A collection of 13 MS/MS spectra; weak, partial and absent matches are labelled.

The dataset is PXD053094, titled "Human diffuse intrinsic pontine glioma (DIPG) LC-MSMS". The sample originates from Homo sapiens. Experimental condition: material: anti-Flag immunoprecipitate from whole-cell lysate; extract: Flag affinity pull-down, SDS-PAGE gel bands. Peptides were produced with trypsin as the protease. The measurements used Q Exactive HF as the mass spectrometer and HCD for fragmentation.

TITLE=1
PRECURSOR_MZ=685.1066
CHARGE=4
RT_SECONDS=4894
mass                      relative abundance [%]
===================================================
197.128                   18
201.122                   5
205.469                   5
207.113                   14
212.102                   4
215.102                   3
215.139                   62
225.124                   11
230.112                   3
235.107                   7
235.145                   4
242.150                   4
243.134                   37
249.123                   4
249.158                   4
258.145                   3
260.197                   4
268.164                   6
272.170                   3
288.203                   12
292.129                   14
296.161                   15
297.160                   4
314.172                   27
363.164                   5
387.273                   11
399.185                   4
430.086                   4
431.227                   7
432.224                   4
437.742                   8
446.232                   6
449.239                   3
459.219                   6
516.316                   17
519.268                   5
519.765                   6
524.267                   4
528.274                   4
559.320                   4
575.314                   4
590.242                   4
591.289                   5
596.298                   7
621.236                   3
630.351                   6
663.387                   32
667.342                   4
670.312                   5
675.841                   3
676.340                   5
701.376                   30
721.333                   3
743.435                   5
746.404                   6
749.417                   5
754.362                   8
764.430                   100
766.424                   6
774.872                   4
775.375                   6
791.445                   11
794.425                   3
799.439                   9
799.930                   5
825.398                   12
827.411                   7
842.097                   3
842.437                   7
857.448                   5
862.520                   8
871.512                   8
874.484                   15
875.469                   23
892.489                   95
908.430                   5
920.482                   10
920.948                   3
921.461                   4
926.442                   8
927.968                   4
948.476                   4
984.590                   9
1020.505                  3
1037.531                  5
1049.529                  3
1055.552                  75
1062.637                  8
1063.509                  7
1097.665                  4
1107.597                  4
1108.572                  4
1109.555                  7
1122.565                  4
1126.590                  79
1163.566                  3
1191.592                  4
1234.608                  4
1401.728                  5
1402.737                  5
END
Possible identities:
* DVPPLSETEATPVPIKDMEIAQTQK [high]
Calculated monoisotopic mass: 2736.3892 Da
Backbone bonds with an ion: 9 of 24
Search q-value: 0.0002
Fragment matches:
b2 215.102
y2-NH3 258.145
y5 575.314
y10(2+) 596.298
y18(3+) 667.342
y12(2+) 701.376
y14(2+) 799.439
y8 948.476
y9 1063.509
y20(2+) 1108.572
y10 1191.592
y12 1401.728
y12 13C 1402.737

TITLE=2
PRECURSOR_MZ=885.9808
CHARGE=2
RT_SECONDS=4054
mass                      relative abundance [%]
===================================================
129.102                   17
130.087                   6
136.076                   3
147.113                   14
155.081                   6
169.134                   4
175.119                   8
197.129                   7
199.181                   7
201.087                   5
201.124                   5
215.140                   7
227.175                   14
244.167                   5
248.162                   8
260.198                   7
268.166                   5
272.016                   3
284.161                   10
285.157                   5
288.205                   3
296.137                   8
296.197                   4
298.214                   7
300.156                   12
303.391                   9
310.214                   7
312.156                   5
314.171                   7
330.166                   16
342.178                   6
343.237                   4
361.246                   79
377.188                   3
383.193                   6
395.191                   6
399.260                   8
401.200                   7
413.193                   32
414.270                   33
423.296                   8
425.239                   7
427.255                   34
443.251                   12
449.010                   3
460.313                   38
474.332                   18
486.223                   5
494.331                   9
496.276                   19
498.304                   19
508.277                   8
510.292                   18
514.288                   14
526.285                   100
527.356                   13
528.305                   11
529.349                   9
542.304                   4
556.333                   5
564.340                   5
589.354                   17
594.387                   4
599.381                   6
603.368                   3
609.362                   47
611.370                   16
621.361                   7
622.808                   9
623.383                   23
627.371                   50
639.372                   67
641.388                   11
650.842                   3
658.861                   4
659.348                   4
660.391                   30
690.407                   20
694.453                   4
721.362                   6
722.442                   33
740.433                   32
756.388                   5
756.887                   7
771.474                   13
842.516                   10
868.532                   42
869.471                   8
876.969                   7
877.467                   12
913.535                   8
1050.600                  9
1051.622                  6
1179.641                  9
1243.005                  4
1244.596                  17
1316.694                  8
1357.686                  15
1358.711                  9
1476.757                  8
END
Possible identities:
* NGIGIHEHASIDLPGIK [high]
Calculated monoisotopic mass: 1769.9424 Da
Backbone bonds with an ion: 10 of 16
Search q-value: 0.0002
Fragment matches:
y1-H2O 129.102
y1-NH3 130.087
y1 147.113
y2 260.198
b3 285.157
b4 342.178
y4 414.270
y5 527.356
b12(2+) 622.808
y12(2+) 658.861
b7 721.362
b15(2+) 756.388
b15(2+) 13C 756.887
parent-H2O(2+) 876.969
parent-NH3(2+) 877.467
y9 913.535
y10 1050.600
y11 1179.641
b12 1244.596
y12 1316.694
b13 1357.686

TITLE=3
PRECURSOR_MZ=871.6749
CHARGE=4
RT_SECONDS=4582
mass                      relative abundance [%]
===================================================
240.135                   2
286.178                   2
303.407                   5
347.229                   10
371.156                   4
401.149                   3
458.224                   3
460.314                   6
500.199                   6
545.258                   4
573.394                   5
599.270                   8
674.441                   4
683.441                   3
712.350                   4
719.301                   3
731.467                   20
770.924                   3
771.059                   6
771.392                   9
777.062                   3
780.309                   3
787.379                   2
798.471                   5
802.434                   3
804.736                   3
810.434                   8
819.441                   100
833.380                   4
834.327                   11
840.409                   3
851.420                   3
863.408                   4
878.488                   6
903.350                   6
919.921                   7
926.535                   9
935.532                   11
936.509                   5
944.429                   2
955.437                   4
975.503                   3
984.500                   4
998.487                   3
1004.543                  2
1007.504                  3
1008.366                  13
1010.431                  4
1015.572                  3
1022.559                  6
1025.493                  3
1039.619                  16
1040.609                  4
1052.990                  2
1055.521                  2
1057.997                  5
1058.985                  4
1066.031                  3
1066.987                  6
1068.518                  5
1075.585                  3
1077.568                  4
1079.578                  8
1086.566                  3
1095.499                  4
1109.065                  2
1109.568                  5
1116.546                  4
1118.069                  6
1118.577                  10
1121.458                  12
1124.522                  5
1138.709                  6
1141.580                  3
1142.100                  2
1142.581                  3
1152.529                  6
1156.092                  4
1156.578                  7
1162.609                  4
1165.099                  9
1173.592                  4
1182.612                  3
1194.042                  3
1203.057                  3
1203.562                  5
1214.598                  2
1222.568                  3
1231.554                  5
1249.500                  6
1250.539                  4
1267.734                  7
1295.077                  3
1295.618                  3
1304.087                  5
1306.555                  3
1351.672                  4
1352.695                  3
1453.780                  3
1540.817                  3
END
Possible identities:
* KEAESC(+71.04)DC(+71.04)LQGFQLTHSLGGGTGSGM(+15.99)GTLLISK [moderate]
* KEAESC(+71.04)DC(+71.04)LQGFQLTHSLGGGTGSGM(+15.99)GTLLLSK [very low]
These differ only by I and L, which have the same mass.
Fragment matches, assuming the first:
b2-H2O 240.135
y3 347.229
b4 458.224
y4 460.314
b5 545.258
y5 573.394
y6 674.441
b6 719.301
y7 731.467
b7 834.327
y8 878.488
y9 935.532
y10-H2O 1004.543
y21-NH3(2+) 1007.504
b8 1008.366
b17(2+) 1010.431
y11-CH4SO 1015.572
y10 1022.559
b18-H2O(2+) 1057.997
b18(2+) 1066.987
y11 1079.578
b19(2+) 1095.499
y23-H2O(2+) 1109.065
y23-NH3(2+) 1109.568
y23(2+) 1118.069
y23(2+) 13C 1118.577
b9 1121.458
b21(2+) 1152.529
y12-H2O 1162.609
y24-NH3(2+) 1173.592
b22-H2O(2+) 1194.042
b22(2+) 1203.057
b22(2+) 13C 1203.562
b23-H2O(2+) 1222.568
b23(2+) 1231.554
b10 1249.500
b25-NH3(2+) 1295.077
b11 1306.555
y15 1351.672

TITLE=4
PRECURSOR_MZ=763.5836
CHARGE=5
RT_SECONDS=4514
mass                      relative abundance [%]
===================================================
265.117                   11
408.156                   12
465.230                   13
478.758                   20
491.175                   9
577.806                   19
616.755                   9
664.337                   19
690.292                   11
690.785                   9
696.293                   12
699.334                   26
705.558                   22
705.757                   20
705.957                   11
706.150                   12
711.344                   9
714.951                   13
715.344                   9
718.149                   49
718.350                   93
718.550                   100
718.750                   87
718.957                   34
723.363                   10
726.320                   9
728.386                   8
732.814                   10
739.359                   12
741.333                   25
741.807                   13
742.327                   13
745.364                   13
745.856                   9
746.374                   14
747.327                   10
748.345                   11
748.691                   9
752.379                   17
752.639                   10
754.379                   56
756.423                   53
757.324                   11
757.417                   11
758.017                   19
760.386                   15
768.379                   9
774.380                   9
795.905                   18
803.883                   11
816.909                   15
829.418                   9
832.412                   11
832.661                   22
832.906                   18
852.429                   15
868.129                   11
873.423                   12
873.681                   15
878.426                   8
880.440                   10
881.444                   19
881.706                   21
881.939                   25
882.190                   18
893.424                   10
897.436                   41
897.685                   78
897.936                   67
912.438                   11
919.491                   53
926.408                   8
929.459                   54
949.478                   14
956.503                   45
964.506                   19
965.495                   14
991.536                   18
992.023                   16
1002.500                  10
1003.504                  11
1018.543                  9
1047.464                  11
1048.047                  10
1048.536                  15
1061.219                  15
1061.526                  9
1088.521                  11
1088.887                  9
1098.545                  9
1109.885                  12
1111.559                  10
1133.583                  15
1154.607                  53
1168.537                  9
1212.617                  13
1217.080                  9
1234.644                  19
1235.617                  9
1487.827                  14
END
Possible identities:
* INPYM(+15.99)SSPC(+71.04)HIEM(+15.99)ILTEKEQIVPKPEEEVAQK [low]
Fragment matches:
y8(2+) 465.230
y10(2+) 577.806
y7 832.412
y8-NH3 912.438
y8 929.459
y17(2+) 991.536
y25(3+) 1002.500
y18(2+) 1048.047
y10 1154.607

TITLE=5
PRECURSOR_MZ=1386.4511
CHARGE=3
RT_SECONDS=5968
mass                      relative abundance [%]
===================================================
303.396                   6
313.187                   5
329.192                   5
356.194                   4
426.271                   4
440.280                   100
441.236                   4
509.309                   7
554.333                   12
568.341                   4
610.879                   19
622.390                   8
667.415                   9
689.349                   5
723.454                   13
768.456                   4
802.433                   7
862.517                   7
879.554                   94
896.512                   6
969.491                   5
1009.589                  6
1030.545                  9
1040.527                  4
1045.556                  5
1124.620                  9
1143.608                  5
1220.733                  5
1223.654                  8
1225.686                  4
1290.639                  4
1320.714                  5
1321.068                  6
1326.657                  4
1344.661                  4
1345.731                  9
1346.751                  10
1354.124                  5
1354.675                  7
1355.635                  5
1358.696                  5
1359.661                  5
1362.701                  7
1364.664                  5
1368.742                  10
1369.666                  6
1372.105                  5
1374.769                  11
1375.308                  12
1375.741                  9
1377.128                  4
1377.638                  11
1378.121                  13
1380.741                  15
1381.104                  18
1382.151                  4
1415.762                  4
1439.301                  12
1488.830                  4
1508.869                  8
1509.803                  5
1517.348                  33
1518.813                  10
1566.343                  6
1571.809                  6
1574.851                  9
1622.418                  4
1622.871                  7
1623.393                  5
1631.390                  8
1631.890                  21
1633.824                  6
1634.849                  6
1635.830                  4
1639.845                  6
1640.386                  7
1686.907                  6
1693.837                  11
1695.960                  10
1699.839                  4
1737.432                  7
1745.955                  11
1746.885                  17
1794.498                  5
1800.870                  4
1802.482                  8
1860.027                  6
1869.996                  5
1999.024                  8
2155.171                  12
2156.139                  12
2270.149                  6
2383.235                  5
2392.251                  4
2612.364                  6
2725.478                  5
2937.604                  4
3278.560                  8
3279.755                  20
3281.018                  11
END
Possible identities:
* VVNQLLTQLDGVEGLQGVYVLAATSRPDLIDPALLRPGR [high]
Calculated monoisotopic mass: 4156.3008 Da
Backbone bonds with an ion: 15 of 38
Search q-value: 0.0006
Fragment matches:
b3 313.187
y3 329.192
int. NQL 356.194
y8(2+) 440.280
b5 554.333
y11(2+) 610.879
b6 667.415
b7 768.456
y8-NH3 862.517
y8 879.554
b8 896.512
b9 1009.589
b10 1124.620
y11 1220.733
y23(2+) 1225.686
y26(2+) 1374.769
parent-NH3(3+) 1380.741
y27(2+) 1439.301
y28(2+) 1488.830
y29(2+) 1517.348
y30-NH3(2+) 1566.343
y30(2+) 1574.851
y31-H2O(2+) 1622.418
y31-NH3(2+) 1622.871
y31(2+) 1631.390
y31(2+) 13C 1631.890
y32-NH3(2+) 1686.907
y33-NH3(2+) 1737.432
y33(2+) 1745.955
y34(2+) 1802.482
b26 2725.478
b28 2937.604

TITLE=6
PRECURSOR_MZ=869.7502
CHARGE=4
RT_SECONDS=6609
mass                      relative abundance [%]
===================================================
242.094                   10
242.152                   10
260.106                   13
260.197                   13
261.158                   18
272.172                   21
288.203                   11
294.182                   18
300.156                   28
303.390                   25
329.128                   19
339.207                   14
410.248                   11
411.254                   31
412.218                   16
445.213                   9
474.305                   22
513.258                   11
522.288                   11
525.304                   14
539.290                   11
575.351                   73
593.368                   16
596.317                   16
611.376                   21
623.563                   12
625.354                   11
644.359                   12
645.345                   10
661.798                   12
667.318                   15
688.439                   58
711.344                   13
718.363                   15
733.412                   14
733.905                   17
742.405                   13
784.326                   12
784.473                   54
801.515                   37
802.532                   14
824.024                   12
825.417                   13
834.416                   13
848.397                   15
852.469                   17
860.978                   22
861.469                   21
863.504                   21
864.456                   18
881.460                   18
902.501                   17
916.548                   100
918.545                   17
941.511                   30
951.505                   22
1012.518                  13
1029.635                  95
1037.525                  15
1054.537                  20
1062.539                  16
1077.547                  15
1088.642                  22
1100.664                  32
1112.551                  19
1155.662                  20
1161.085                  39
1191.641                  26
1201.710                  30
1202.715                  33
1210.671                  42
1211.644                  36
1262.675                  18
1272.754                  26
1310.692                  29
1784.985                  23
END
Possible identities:
* LIPTLVSIMQAPADKIPAGLC(+71.04)ATAIDILTTVVR [high]
Calculated monoisotopic mass: 3474.9558 Da
Backbone bonds with an ion: 10 of 32
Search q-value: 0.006
Fragment matches:
int. AGL 242.152
int. AID 300.156
int. PADK 412.218
y4 474.305
int. PADKI 525.304
y5 575.351
int. PTLVSI 611.376
y6 688.439
y7 801.515
y8 916.548
y9 1029.635
y10 1100.664
y11 1201.710
y11 13C 1202.715
y12 1272.754
y17 1784.985

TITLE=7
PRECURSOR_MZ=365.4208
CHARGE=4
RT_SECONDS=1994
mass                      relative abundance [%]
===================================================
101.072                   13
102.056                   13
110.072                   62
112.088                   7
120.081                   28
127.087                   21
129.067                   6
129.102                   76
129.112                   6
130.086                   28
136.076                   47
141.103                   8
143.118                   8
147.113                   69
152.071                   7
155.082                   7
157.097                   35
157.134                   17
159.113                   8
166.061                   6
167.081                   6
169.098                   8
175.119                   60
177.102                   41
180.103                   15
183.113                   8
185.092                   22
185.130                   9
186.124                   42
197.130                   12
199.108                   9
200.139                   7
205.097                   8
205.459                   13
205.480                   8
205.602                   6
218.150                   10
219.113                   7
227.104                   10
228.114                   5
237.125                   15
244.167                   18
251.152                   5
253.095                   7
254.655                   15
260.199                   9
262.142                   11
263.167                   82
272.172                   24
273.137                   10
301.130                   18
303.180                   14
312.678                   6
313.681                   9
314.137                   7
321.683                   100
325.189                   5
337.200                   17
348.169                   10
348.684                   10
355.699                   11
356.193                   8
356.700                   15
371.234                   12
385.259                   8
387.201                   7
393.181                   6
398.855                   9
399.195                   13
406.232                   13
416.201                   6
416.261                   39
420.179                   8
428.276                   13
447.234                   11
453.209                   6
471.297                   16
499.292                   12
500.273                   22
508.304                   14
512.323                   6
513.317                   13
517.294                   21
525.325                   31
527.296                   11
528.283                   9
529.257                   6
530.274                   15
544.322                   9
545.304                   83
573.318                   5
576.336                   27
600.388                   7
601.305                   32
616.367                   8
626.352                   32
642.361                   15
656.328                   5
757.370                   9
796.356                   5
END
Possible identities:
* TYHYHC(+71.04)ALHDK [very high]
Calculated monoisotopic mass: 1457.6510 Da
Backbone bonds with an ion: 7 of 10
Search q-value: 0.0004
Fragment matches:
imm(H) 110.072
y1-H2O 129.102
y1-NH3 130.086
imm(Y) 136.076
y1 147.113
a2 237.125
y2 262.142
y9(3+) 398.855
y3 399.195
y10(3+) 453.209
y8(2+) 529.257
y6 757.370

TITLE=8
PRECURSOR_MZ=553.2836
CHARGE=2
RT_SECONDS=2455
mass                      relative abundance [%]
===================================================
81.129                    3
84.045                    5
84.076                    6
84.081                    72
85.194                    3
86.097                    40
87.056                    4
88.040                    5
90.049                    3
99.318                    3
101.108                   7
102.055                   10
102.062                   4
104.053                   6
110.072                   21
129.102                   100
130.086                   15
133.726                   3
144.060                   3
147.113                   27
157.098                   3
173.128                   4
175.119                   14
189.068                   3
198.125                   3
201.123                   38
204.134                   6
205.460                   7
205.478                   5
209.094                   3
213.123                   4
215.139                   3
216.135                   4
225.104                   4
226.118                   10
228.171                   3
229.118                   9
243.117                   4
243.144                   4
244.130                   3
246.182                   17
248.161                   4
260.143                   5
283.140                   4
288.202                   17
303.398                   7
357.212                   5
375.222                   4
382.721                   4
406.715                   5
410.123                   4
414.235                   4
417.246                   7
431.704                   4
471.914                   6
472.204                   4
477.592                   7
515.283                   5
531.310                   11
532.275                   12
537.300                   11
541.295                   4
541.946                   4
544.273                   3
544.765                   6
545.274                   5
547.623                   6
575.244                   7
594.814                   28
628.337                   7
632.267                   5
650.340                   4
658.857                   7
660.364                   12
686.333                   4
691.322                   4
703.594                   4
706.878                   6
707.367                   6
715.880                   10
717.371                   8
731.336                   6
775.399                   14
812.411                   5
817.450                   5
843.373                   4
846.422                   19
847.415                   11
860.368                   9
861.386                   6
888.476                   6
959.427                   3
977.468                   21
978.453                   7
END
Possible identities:
* KMEADGVEVK [very high]
Calculated monoisotopic mass: 1104.5485 Da
Backbone bonds with an ion: 8 of 9
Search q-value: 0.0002
Fragment matches:
imm(E-H2O) 84.045
imm(K-NH3) 84.081
imm(D) 88.040
a1 101.108
imm(E) 102.055
imm(M) 104.053
y1-H2O 129.102
y1-NH3 130.086
y1 147.113
y2-H2O 228.171
b2-NH3 243.117
y2 246.182
b2 260.143
y3-H2O 357.212
y3 375.222
y5 531.310
parent-H2O(2+) 544.273
parent-NH3(2+) 544.765
b5 575.244
y6-H2O 628.337
b6 632.267
y7 717.371
b7 731.336
y8 846.422
b8 860.368
y9 977.468

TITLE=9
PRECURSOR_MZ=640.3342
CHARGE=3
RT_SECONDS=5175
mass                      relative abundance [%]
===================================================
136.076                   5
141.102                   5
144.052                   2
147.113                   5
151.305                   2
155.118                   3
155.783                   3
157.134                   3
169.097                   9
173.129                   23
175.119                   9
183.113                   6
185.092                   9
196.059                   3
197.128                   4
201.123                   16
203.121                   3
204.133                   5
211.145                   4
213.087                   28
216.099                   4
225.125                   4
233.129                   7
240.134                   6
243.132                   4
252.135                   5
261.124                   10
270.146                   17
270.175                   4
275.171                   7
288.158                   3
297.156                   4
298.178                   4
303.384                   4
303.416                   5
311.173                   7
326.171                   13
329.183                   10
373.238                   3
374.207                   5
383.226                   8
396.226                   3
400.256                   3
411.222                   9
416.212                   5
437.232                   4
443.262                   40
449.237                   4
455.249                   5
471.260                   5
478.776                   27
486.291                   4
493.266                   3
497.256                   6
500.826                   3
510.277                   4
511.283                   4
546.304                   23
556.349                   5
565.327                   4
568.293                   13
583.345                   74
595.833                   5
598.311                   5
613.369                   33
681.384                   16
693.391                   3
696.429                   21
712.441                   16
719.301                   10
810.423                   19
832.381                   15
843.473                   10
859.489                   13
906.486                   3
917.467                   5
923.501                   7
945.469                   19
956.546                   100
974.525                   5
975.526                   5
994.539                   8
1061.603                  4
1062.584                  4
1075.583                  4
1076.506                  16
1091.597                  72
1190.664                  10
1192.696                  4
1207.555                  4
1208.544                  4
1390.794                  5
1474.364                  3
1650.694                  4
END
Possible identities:
* SKAEC(+71.04)EILMMVGLPAAGK [very high]
Calculated monoisotopic mass: 1917.9726 Da
Backbone bonds with an ion: 12 of 17
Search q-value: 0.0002
Fragment matches:
y1 147.113
y2 204.133
int. PAA 240.134
b3-NH3 270.146
y3 275.171
int. PAAG 297.156
y4-NH3 329.183
b4 416.212
y5 443.262
y6 556.349
y7 613.369
y8 712.441
b6 719.301
b7 832.381
y9 843.473
b8 945.469
y10 974.525
y10 13C 975.526
b9 1076.506
b10 1207.555

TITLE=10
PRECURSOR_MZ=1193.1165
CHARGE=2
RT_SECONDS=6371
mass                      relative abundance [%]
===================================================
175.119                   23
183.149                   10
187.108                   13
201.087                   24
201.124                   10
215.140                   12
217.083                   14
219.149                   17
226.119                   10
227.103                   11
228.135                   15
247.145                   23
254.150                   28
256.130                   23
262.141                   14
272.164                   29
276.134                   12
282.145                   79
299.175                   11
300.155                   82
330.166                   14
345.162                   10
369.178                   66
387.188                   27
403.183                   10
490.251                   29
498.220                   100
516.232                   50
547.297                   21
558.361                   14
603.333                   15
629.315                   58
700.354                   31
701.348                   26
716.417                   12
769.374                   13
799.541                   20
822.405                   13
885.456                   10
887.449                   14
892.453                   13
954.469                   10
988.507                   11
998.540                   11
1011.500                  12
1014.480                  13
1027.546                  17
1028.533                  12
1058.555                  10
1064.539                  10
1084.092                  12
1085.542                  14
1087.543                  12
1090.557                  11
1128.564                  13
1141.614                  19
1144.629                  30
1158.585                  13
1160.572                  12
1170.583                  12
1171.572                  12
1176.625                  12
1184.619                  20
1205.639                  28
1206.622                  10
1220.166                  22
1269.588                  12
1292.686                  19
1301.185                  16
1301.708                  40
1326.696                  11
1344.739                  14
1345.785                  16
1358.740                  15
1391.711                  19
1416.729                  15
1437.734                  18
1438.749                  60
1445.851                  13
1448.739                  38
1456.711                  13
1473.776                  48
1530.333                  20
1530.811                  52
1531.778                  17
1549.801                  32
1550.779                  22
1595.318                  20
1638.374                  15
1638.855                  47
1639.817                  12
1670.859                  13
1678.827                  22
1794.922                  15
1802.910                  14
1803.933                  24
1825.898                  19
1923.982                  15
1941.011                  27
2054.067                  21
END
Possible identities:
* VFLSLM(+15.99)ETGWFDNLLLDIDK [high]
Calculated monoisotopic mass: 2384.1974 Da
Backbone bonds with an ion: 12 of 19
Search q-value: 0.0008
Fragment matches:
a2 219.149
b2 247.145
y2 262.141
y4 490.251
y5 603.333
y6 716.417
y9 1058.555
y10 1205.639
y11 1391.711
y12 1448.739
y13-H2O 1531.778
y13 1549.801
y14 1678.827
y15 1825.898

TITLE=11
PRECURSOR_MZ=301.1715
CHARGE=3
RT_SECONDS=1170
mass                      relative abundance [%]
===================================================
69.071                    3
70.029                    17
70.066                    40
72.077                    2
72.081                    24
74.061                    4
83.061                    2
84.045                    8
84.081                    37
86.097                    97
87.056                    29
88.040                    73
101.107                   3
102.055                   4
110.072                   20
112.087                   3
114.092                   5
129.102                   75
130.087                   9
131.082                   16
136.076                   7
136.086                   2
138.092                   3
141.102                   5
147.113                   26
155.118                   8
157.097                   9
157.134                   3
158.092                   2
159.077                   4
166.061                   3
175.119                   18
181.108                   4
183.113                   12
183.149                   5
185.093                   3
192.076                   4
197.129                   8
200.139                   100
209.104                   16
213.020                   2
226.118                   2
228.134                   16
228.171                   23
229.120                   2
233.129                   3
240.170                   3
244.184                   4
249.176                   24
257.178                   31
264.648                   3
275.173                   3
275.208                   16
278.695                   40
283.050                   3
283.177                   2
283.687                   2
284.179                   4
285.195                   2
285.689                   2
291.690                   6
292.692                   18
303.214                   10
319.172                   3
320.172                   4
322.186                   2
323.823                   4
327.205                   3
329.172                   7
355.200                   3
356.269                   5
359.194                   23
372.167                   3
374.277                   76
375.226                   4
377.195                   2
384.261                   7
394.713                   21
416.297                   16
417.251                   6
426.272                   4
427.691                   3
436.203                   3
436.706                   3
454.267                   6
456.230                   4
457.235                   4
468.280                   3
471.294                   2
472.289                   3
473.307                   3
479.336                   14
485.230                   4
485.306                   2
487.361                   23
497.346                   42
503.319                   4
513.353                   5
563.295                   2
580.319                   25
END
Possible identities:
* LELEAAQK [very low]
Fragment matches:
y1(2+) 74.061
imm(E-H2O) 84.045
imm(K-NH3) 84.081
imm(L/I) 86.097
imm(K) 101.107
imm(E) 102.055
y1-H2O 129.102
y1-NH3 130.087
y2(2+) 138.092
y1 147.113
y5-H2O(2+) 264.648
y2 275.173
y7(2+) 394.713
y4 417.251

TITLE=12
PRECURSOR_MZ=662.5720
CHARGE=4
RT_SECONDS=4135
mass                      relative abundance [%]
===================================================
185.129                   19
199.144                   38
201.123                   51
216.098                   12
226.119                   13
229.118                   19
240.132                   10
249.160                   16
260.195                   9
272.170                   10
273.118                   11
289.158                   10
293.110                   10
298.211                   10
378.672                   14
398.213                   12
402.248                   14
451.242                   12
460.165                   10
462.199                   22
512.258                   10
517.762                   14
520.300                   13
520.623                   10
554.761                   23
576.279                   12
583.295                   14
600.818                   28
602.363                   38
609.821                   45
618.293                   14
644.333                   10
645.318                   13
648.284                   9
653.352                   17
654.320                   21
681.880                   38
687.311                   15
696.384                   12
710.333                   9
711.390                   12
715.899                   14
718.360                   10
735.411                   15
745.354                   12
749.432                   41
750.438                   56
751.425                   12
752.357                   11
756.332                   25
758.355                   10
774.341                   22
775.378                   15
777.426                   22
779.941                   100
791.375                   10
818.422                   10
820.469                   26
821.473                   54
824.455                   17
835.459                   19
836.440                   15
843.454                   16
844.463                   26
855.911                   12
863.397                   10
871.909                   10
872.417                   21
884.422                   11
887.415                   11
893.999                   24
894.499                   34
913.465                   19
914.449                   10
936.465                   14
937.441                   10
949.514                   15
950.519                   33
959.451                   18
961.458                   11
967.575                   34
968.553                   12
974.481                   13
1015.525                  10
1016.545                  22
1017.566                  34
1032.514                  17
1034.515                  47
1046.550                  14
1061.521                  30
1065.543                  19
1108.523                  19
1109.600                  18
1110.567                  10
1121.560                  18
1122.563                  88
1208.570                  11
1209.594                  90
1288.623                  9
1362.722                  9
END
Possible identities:
* KM(+15.99)ADPQSIQESQNLSMFLANHNK [high]
Calculated monoisotopic mass: 2646.2530 Da
Backbone bonds with an ion: 13 of 22
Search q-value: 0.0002
Fragment matches:
b7-H2O(2+) 378.672
y3 398.213
b4 462.199
y4 512.258
y5 583.295
y17(3+) 654.320
b6 687.311
y6 696.384
b7-H2O 756.332
b7 774.341
y21(3+) 791.375
y7 843.454
y15-H2O(2+) 871.909
y15-NH3(2+) 872.417
b8 887.415
y8 974.481
y9 1061.521
y11 1288.623

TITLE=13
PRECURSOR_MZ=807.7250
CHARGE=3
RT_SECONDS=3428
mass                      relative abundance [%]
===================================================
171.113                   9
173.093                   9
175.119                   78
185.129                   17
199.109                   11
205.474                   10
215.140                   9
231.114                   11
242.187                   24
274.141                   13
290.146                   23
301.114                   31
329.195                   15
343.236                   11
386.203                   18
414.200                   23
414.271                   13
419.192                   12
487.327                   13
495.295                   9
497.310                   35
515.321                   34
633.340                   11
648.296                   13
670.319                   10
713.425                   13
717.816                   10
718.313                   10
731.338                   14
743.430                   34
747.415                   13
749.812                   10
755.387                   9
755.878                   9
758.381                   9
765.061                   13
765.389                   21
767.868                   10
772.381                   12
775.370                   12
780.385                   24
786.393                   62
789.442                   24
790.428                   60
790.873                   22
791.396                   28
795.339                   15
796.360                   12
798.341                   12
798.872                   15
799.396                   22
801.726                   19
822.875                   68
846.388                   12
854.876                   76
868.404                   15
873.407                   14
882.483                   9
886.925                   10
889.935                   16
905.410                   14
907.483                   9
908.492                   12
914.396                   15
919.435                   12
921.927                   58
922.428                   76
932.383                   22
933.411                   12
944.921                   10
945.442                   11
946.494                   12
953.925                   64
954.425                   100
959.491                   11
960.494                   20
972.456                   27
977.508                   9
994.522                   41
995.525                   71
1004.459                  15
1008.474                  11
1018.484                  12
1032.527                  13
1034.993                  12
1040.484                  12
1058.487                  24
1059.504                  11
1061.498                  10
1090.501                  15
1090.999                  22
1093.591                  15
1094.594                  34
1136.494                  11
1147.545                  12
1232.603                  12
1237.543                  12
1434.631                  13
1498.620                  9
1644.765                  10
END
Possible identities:
* KLTATPTPLGGM(+15.99)TGFHM(+15.99)QTEDR [very high]
Calculated monoisotopic mass: 2420.1464 Da
Backbone bonds with an ion: 15 of 21
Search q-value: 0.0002
Fragment matches:
y1 175.119
b2 242.187
int. TAT 274.141
y2 290.146
b3 343.236
b4 414.271
y3 419.192
a5 487.327
b5-H2O 497.310
b5 515.321
y5 648.296
b7 713.425
y13-CH4SO(2+) 717.816
y13-CH4SO(2+) 13C 718.313
y6-CH4SO 731.338
y13(2+) 749.812
parent-CH4SO(3+) 786.393
y6 795.339
parent-H2O(3+) 801.726
y15(2+) 854.876
y16-CH4SO(2+) 873.407
y16(2+) 905.410
y7-H2O 914.396
y17-CH4SO(2+) 921.927
y17-CH4SO(2+) 13C 922.428
y7 932.383
y17-H2O(2+) 944.921
y17(2+) 953.925
y17(2+) 13C 954.425
y18-CH4SO(2+) 972.456
y18(2+) 1004.459
y20(2+) 1090.501
y20(2+) 13C 1090.999
y9 1136.494
y10 1237.543
y13 1498.620
y15-CH4SO 1644.765